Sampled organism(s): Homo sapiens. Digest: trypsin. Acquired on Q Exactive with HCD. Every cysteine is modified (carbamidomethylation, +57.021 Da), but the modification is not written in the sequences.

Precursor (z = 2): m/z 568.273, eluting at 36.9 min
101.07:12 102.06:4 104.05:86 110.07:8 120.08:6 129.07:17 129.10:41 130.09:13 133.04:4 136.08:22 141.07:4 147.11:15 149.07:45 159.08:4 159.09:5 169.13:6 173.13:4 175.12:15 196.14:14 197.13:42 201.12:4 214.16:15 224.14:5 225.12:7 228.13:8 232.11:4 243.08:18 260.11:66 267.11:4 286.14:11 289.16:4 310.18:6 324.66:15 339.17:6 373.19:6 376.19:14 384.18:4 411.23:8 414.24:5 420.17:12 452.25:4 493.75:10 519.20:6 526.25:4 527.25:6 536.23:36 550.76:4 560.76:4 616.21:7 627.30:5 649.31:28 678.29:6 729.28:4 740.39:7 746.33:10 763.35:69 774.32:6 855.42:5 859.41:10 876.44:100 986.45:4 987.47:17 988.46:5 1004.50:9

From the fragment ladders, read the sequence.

Converting the precursor at m/z 568.273 (2+) to neutral mass gives 1134.531 Da.

Take water plus a proton (19.018) as the start and read the y series from the C-terminus:
y1 175.12: +156.10 = R
y2 289.16: +114.04 = N
y3 376.19: +87.03 = S
y4 536.23: +160.04 = C(+57.02)
y5 649.31: +113.08 = L/I
y6 763.35: +114.04 = N
y7 876.44: +113.09 = L/I
y8 1004.50: +128.06 = Q
Intact peptide (MH+) less the final y ion: 131.04 = M

b series, reading in from the N-terminus, initial value a proton (1.007):
b2 260.11: +259.10 = a gap (could be C(+57.02) + V, or M + Q, in either order)
b3 373.19: +113.08 = L/I

matched_peptide = MQLNLCSNR; calculated_mass = 1134.527 Da. These steps cannot tell L from I.

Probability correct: 99%
Annotation: {"y7": 876.44, "immonium M": 104.05, "y6": 763.35, "b2": 260.11, "y4": 536.23, "y5": 649.31, "b2-NH3": 243.08, "y8-NH3": 987.47, "y1": 175.12, "y3": 376.19, "immonium Q": 101.07, "y8-H2O++": 493.75, "y6-NH3": 746.33, "y7-NH3": 859.41, "y8": 1004.50, "int. LN": 228.13, "b3": 373.19, "y4-NH3": 519.20, "a2": 232.11, "y2": 289.16, "immonium C(cam)": 133.04}